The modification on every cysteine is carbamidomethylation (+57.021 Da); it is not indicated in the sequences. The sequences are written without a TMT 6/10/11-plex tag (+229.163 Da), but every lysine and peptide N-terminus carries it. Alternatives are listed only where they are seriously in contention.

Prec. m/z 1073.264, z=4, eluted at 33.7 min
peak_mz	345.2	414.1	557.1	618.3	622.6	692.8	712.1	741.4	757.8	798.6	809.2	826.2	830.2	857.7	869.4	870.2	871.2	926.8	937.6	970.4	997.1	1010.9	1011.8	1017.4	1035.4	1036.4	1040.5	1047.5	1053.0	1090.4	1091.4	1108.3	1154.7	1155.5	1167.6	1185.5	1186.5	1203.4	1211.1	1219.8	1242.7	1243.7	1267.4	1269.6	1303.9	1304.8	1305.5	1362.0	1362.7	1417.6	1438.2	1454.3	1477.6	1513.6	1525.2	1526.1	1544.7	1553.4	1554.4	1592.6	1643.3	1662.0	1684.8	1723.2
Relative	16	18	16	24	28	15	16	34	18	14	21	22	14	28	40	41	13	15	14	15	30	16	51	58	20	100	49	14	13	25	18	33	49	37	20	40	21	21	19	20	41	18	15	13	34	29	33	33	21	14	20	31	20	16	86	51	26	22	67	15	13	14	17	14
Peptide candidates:
1. LAAAQGQTSQGPTQDGGALETSPHEDEPRGDEPDVASVSR: 0.90
Elemental formula: C173[13C]4H282N53[15N]O70
Calculated mass: 4289.0271 Da
Share of listed intensity explained: 34%
Bonds covered: 14 of 39
Protein match: Elongation factor-like GTPase 1 (Efl1, Q8C0D5)
Organism: Mus musculus
Observed mass: 4289.027 Da
Interpreted peaks:
b2+ 414.1
y6+ 618.3
y13++ 692.8
b6+ 741.4
y8+ 830.2
b7+ 869.4
b8+ 970.4
y20++ 1090.4
y21++ or b32+++ 1154.7
b10-H2O+ 1167.6
b10+ 1185.5
b10+ iso1 1186.5
b11+ 1242.7
b11+ iso1 1243.7
b24++ 1267.4
y12-H2O+ or y37+++ 1269.6
y25++ 1303.9
y26++ 1362.0
y14+ 1513.6
y29++ 1525.2
y30++ 1553.4

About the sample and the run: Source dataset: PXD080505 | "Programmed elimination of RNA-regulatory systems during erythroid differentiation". The study covers Homo sapiens and Mus musculus. The sample: material: sorted blood reticulocytes; method: TMT multiplexed, SPS-MS3 with FAIMS; fraction: BPRP fraction 06. The protease used was trypsin. The fragments were produced by CID. Expect fragment mass errors of up to 0.5 m/z.